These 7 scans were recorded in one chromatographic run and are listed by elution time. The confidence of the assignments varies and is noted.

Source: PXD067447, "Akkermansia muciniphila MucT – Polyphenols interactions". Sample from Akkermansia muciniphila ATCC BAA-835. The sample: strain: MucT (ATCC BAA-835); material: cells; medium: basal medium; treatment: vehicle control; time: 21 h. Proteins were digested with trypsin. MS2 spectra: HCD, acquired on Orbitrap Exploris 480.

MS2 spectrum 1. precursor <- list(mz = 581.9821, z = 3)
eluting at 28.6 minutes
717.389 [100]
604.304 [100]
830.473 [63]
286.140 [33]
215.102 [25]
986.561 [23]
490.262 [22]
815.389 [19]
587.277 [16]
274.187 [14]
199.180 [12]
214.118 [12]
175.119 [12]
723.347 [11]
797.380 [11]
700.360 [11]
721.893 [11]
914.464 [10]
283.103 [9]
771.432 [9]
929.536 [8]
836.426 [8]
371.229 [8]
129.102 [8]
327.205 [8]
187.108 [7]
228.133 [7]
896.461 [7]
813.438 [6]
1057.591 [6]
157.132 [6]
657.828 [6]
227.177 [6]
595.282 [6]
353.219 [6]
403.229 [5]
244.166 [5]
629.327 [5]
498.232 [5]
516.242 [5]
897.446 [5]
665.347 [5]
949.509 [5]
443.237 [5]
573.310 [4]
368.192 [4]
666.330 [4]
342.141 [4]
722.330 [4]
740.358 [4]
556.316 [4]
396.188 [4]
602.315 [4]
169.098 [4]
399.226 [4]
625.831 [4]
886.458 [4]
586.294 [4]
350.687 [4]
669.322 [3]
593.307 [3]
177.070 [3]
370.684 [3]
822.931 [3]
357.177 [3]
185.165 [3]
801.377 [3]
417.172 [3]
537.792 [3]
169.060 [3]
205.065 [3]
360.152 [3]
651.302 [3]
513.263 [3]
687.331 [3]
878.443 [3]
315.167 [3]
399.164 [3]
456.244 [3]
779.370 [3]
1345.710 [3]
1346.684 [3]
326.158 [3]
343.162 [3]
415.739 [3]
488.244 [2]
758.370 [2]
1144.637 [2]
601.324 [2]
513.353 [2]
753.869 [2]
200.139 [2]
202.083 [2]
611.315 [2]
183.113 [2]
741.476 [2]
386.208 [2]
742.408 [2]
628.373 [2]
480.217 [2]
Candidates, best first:
  VDAIGGSSAGVIINSEVR (prob. 99%)
Monoisotopic mass: 1742.9163 Da
Share of listed intensity explained: 69%
Protein's organism: Akkermansia muciniphila
Identified fragments:
717.389: y6
604.304: y5
830.473: y7
286.140: b3
215.102: b2
986.561: y9
490.262: y4
815.389: b10
587.277: y5-NH3
274.187: y2
199.180: II-CO internal
175.119: y1
797.380: b10-H2O
700.360: y6-NH3
914.464: b11
929.536: y8
371.229: a4
187.108: a2
228.133: IN internal
813.438: y7-NH3
1057.591: y10
227.177: II internal
403.229: y3
740.358: b9-H2O
399.226: b4
886.458: a11
586.294: y5-H2O
350.687: y6-NH3++
669.322: b8-H2O
822.931: y17++
357.177: DAIG internal
513.263: b6
687.331: b8
315.167: INS internal
456.244: b5
1345.710: y14
415.739: y7++
758.370: b9
1144.637: y11
200.139: IN-CO internal
202.083: NS internal

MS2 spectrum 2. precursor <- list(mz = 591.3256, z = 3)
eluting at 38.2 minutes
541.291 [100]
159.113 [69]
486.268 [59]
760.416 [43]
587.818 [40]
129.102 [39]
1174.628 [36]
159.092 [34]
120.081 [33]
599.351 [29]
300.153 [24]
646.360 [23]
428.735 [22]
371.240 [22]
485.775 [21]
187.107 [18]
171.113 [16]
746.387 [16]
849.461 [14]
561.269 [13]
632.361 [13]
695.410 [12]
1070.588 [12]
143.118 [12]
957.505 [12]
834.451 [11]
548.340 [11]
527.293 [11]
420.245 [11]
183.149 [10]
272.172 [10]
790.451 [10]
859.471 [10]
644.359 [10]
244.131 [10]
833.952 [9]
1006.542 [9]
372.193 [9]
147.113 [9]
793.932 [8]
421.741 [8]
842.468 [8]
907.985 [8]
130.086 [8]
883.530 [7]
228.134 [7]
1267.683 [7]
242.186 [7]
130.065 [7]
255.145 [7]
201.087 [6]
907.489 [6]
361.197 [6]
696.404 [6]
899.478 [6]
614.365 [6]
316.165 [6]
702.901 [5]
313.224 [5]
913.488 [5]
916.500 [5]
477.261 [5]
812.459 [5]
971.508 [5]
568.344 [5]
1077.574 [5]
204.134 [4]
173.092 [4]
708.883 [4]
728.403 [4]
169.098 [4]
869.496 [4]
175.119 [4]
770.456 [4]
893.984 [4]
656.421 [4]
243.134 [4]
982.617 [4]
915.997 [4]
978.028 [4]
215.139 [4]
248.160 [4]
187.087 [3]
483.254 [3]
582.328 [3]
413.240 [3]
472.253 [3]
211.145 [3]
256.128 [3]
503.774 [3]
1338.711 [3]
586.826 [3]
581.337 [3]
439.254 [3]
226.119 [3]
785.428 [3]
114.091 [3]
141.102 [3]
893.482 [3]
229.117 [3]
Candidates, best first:
  ELGLGQPVYVAELDLR (prob. 85%)
Monoisotopic mass: 1770.9516 Da
Share of listed intensity explained: 12%
Protein's organism: Akkermansia muciniphila
Identified fragments:
587.818: y10++
1174.628: y10
300.153: b3
957.505: b9
1077.574: y9
728.403: y13-NH3++
175.119: y1
243.134: b2
215.139: a2
413.240: b4
Probably mixed in: LRSDRDLPQPILDFFKTATK [z=4] - y1 147.113, y2 248.160, y4 420.245, b4 472.253, y5 548.340, y6 695.410, y7 842.468, y9 1070.588

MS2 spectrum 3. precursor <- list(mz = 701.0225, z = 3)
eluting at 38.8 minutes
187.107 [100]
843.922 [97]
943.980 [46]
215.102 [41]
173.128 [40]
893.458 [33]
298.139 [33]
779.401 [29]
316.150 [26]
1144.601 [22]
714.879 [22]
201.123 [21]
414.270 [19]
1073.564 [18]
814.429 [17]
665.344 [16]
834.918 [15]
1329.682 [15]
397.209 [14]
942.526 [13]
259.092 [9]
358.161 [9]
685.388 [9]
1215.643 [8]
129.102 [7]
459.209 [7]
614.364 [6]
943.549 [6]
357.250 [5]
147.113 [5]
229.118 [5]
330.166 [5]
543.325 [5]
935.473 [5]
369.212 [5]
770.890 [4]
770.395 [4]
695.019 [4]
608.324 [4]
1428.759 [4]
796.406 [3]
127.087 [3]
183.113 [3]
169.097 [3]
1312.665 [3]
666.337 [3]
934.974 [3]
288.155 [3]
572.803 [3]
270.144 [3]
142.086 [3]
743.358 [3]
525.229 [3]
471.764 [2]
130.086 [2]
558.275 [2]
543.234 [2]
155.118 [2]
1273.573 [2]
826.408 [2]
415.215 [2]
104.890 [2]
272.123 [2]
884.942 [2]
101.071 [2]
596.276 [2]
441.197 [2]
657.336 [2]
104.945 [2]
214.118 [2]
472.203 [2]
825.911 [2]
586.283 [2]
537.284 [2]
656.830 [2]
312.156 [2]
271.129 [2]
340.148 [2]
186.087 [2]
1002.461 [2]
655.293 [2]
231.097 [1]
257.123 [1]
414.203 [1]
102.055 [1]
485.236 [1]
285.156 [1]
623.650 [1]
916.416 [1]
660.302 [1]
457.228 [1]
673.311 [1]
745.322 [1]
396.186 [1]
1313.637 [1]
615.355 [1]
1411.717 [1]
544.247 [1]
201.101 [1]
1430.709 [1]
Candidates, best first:
  DVTVEEVNAAMKEAAEGPLK (prob. 99%)
Monoisotopic mass: 2100.0409 Da
Share of listed intensity explained: 90%
Protein's organism: Akkermansia muciniphila
Identified fragments:
187.107: a2
843.922: y16++
943.980: y18++
215.102: b2
173.128: VT-CO internal
893.458: y17++
298.139: b3-H2O
779.401: y15++
316.150: b3
1144.601: y11
714.879: y14++
201.123: VT internal
414.270: y4
1073.564: y10
814.429: y8
665.344: y13++
834.918: y16-H2O++
1329.682: y13
397.209: b4-H2O
942.526: y9
259.092: EE internal
358.161: VEE internal
685.388: y7
1215.643: y12
129.102: y1-H2O
459.209: TVEE internal
357.250: y3
147.113: y1
229.118: VE internal
330.166: TVE internal
935.473: y18-NH3++
770.890: y15-NH3++
770.395: y15-H2O++
695.019: precursor-H2O+++
608.324: y12++
1428.759: y14
183.113: VT-H2O internal
1312.665: y13-NH3
934.974: y18-H2O++
288.155: a3
572.803: y11++
471.764: y9++
130.086: y1-NH3
415.215: b4
272.123: EAA internal
884.942: y17-NH3++
657.336: y13-NH3++ isotope
214.118: VN internal
472.203: EEVN internal
537.284: y10++
656.830: y13-NH3++
312.156: TVE-H2O internal
340.148: VEE-H2O internal
186.087: NA internal
655.293: b6-H2O
231.097: EE-CO internal
257.123: NAA internal
102.055: E immonium
285.156: VNA internal
457.228: VEEV internal
1411.717: y14-NH3

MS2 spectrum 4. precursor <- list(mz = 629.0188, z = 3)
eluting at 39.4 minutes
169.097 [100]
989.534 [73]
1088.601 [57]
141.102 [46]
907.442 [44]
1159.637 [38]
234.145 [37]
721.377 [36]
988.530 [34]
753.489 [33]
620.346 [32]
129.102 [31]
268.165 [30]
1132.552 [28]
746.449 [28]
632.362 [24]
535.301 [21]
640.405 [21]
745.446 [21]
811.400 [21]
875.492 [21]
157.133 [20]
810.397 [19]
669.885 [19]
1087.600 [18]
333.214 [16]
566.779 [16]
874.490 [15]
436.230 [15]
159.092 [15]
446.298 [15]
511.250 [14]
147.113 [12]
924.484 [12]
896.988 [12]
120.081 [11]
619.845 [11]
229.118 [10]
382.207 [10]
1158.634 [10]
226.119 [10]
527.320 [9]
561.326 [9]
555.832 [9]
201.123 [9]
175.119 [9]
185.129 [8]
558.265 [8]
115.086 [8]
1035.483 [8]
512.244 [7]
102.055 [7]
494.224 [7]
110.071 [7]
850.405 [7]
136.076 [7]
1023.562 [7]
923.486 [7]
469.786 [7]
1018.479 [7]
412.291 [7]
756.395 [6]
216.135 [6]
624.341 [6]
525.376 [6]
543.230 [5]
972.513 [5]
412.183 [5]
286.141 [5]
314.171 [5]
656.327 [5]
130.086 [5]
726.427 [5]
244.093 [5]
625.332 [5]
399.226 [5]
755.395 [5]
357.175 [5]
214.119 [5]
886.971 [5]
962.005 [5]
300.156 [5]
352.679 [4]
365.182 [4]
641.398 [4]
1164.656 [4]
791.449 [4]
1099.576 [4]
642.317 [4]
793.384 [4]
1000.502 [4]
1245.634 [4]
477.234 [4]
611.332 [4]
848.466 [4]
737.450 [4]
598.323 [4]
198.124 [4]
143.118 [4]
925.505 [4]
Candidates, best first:
  IDGLKLIPQGEWVNFR (prob. 99%)
Monoisotopic mass: 1884.0258 Da
Share of listed intensity explained: 24%
Protein's organism: Akkermansia muciniphila
Identified fragments:
907.442: y7
721.377: y5
753.489: b7
1132.552: y9
535.301: y4
640.405: b6
566.779: y9++
436.230: y3
159.092: W immonium
120.081: F immonium
229.118: b2
527.320: b5
201.123: a2
175.119: y1
558.265: y9-NH3++
102.055: E immonium
1018.479: y8-NH3
412.291: GLKL internal
412.183: PQGE internal
286.141: b3
399.226: b4
352.679: y5-NH3++
1164.656: b11
791.449: y13-H2O++
1245.634: y10

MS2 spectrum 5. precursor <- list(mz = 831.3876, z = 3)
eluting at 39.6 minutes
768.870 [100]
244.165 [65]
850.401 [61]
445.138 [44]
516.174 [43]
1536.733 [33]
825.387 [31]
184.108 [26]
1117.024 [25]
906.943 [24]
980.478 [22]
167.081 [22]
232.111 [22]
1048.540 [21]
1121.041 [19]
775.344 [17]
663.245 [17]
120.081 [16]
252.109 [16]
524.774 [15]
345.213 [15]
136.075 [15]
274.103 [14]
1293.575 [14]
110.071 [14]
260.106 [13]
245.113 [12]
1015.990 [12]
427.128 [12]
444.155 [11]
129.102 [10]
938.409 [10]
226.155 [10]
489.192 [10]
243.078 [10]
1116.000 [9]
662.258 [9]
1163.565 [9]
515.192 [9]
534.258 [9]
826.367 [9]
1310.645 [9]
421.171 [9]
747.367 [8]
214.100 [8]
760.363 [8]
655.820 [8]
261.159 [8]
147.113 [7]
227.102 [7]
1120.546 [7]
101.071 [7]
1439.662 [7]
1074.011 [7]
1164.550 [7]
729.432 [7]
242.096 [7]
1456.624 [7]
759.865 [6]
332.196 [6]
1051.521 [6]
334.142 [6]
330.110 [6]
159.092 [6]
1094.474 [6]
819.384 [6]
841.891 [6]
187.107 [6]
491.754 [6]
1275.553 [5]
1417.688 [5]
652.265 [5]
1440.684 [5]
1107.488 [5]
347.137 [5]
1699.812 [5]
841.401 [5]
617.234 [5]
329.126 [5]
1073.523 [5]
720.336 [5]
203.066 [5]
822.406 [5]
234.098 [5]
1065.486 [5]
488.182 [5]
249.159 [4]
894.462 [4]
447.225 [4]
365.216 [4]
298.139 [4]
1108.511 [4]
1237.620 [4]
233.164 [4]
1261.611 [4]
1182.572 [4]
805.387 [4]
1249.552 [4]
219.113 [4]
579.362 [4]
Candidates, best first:
  QMSDAFLYPEFDGFDREVTPK (prob. 99%)
Monoisotopic mass: 2491.1366 Da
Share of listed intensity explained: 71%
Protein's organism: Akkermansia muciniphila
Identified fragments:
768.870: y13++
244.165: y2
850.401: y14++
445.138: b4-NH3
516.174: b5-NH3
1536.733: y13
825.387: precursor-H2O+++
1117.024: y19++
906.943: y15++
980.478: y16++
232.111: a2
1048.540: y9
775.344: b7-H2O
663.245: b6-NH3
120.081: F immonium
524.774: y9++
345.213: y3
136.075: Y immonium
274.103: SDA internal
260.106: b2
1015.990: y17++
444.155: b4-H2O
129.102: y1-H2O
938.409: b8-H2O
226.155: y2-H2O
243.078: b2-NH3
1116.000: b19-H2O++
662.258: b6-H2O
1163.565: y10
515.192: b5-H2O
1310.645: y11
421.171: SDAF internal
760.363: y13-NH3++
655.820: y11++
261.159: FL internal
147.113: y1
227.102: PE internal
101.071: a1
729.432: y6
242.096: b2-H2O
759.865: y13-H2O++
332.196: AFL internal
330.110: b3-NH3
841.891: y14-NH3++
347.137: b3
841.401: y14-H2O++
329.126: b3-H2O
720.336: y12++
203.066: SD internal
447.225: DAFL internal
365.216: y6++
1108.511: y19-NH3++
233.164: FL-CO internal
219.113: AF internal

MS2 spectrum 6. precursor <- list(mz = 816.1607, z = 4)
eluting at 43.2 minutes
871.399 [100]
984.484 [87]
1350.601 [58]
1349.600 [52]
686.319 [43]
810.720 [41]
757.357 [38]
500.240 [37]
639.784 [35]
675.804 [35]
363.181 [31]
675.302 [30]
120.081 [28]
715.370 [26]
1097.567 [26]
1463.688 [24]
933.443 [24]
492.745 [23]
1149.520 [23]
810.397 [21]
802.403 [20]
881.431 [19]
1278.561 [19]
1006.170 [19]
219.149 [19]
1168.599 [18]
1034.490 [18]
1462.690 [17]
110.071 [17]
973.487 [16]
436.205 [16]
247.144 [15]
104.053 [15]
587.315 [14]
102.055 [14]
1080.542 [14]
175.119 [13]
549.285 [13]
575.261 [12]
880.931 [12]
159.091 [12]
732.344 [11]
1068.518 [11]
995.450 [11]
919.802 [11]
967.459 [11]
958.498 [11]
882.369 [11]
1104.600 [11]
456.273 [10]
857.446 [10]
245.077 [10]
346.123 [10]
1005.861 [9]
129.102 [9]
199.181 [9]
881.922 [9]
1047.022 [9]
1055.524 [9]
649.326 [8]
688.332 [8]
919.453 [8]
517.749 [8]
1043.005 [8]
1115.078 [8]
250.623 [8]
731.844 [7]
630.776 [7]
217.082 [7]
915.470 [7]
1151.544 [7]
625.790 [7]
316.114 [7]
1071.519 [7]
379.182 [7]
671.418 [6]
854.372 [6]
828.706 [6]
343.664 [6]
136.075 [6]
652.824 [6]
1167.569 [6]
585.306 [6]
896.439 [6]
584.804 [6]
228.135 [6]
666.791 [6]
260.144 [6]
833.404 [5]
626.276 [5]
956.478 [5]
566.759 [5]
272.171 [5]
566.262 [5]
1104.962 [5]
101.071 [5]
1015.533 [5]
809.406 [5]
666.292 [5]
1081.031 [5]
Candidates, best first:
  VFMQWGIGHLFPAISMAAHVTASPNHQTGR (prob. 70%)
  VFMQWGIGHLFPALSMAAHVTASPNHQTGR (prob. 20%)
These differ only by I and L, which have the same mass.
Identified fragments for the leading candidate:
675.302: b5-NH3
120.081: F immonium
1097.567: b20++
881.431: y17-NH3++ isotope
219.149: a2
110.071: H immonium
973.487: y19++
247.144: b2
104.053: M immonium
175.119: y1
880.931: y17-NH3++
159.091: W immonium
1068.518: y10
967.459: y9
857.446: y25+++
1047.022: y20++
649.326: y19+++
688.332: y13++
919.453: b8
652.824: y12++
1167.569: y11
585.306: b10++
896.439: y8
101.071: Q immonium
809.406: y7
Probably mixed in: RLWMQSMTDEAILNAWHGMR [z=3] - y3 363.181, b3 456.273, y4 500.240, b4 587.315, y5 686.319, b5 715.370, y6 757.357, b6 802.403, y7 871.399, b7 933.443, y8 984.484, b8 1034.490, b9 1149.520, y10 1168.599, b10 1278.561, b11 1349.600, b12 1462.690

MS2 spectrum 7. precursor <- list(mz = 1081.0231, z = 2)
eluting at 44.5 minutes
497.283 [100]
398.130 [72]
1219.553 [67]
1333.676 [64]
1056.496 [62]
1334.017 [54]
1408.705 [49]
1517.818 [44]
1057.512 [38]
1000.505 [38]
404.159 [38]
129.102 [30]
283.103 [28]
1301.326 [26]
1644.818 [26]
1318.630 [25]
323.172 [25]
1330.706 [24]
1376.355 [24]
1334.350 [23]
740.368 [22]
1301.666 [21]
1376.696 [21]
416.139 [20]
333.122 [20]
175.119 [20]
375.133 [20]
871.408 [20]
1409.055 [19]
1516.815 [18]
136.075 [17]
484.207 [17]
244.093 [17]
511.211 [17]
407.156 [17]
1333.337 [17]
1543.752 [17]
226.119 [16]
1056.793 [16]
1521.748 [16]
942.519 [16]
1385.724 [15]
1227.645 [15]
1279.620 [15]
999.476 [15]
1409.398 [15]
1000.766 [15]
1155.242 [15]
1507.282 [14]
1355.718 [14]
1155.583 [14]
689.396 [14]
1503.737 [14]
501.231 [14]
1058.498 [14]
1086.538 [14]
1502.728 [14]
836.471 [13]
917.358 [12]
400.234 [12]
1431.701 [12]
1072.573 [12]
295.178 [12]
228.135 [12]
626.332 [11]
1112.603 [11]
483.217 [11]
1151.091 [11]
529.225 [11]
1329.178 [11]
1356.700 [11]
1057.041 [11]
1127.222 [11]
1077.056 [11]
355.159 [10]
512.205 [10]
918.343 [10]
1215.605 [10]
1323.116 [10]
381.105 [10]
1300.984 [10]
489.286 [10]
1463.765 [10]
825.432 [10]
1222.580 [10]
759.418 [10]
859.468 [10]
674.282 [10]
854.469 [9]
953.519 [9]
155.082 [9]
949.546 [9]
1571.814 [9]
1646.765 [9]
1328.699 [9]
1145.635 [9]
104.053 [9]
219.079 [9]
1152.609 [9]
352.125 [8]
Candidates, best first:
  AM(ox)NAITGMQDYLFTVNSIR (prob. 90%)
Monoisotopic mass: 2160.0344 Da
Share of listed intensity explained: 13%
Protein's organism: Akkermansia muciniphila
Identified fragments:
404.159: b4
1644.818: y14
333.122: b3
175.119: y1
136.075: Y immonium
1543.752: y13
1227.645: y10
1355.718: y11
689.396: y6
836.471: y7
1112.603: y9
489.286: y4
155.082: b2-CH4SO
949.546: y8
104.053: M immonium
219.079: b2
Probably mixed in: EGNDLYNEMIESGVINLEKPEESKVALVYGQMNEPPGAR [z=4] - b4 416.139, y5 497.283, b5 529.225, y7 740.368, y8 871.408, y10 1056.496, y11 1219.553, y13 1431.701